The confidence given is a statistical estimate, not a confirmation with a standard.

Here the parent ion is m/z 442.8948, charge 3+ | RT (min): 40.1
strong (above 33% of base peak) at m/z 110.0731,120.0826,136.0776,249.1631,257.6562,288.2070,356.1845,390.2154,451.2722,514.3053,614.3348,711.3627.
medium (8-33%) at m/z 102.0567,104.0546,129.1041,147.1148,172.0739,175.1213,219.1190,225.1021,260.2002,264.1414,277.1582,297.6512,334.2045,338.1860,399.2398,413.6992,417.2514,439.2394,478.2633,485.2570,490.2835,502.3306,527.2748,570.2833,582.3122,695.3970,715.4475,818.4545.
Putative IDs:
* KYFMENPELR (99%)
Molecular formula: C60H91N15O17S; Precursor mass error: +14.1 ppm; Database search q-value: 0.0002; Measured neutral mass: 1325.663 Da
Peaks accounted for:
| m/z | ion |
|---|---|
| 102.0567 | immonium E |
| 104.0546 | immonium M |
| 120.0826 | immonium F |
| 136.0776 | immonium Y |
| 175.1213 | y1+ |
| 257.6562 | y4++ |
| 288.2070 | y2+ |
| 399.2398 | y3-H2O+ |
| 417.2514 | y3+ |
| 439.2394 | b3+ |
| 514.3053 | y4+ |
| 570.2833 | b4+ |
Probable second peptide in the scan: LSHFPIM[+15.9949]VDPSHGTGR, 4+, precursor 442.48. Ions: b3+ 338.1860, y4+ 390.2154, b4+ 485.2570, y5+ 527.2748, b5+ 582.3122, b6+ 695.3970, y7+ 711.3627

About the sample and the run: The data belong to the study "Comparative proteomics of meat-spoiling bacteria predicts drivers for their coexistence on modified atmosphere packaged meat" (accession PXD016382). Conditions of this sample: material: bacterial cells; medium: meat simulation medium; time: exponential growth phase. The digest was prepared with trypsin. Measured on Q Exactive HF-X (HCD).